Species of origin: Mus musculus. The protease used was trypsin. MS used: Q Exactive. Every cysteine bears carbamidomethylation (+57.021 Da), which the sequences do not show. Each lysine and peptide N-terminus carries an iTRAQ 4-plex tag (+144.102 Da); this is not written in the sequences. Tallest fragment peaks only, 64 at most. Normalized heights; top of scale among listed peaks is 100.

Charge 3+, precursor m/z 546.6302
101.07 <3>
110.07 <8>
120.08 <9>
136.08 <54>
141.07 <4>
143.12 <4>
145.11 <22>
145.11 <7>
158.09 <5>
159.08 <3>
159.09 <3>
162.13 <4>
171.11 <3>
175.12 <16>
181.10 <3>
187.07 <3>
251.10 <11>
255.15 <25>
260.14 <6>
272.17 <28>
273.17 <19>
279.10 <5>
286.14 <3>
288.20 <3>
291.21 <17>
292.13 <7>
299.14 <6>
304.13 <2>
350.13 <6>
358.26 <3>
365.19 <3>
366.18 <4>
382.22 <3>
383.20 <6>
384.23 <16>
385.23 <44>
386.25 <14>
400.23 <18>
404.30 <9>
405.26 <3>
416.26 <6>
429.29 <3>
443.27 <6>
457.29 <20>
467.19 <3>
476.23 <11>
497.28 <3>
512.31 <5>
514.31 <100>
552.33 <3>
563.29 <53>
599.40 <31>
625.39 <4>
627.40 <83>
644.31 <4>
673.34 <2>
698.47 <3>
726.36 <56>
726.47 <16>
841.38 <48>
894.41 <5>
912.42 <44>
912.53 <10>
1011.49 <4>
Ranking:
1. QLAGLVADYYQPR, probability 99%
Molecular formula: C72[13C]3H116N19[15N]O21
Calculated mass: 1636.8695 Da
Precursor mass error: -0.4 ppm
Explained intensity: 79%
Cleavages seen: 12 of 12
Source protein: Alpha-N-acetylglucosaminidase (Naglu, O88325)
Species: Mus musculus
Precursor neutral mass: 1636.869 Da
Assignments: y1 (175.12), y2 (272.17), y3 (400.23), y4 (563.29), y5 (726.36), y6 (841.38), y7 (912.42), y8 (1011.49), b1 (273.17), b2 (386.25), b3 (457.29), b4 (514.31), b5 (627.40), b6 (726.47), b8 (912.53), y1-NH3 (158.09), y2-NH3 (255.15), y3-H2O (382.22), y3-NH3 (383.20), y7-H2O (894.41), b4-NH3 (497.28), a2 (358.26), a3 (429.29), a5 (599.40), a6 (698.47), GL-CO internal (143.12), AD-CO internal (159.08), GL internal (171.11), AD internal (187.07), DY-CO internal (251.10), DY internal (279.10), VAD internal (286.14), YQ internal (292.13), ADY internal (350.13), immonium Q (101.07), immonium Y (136.08), tag ion (145.11)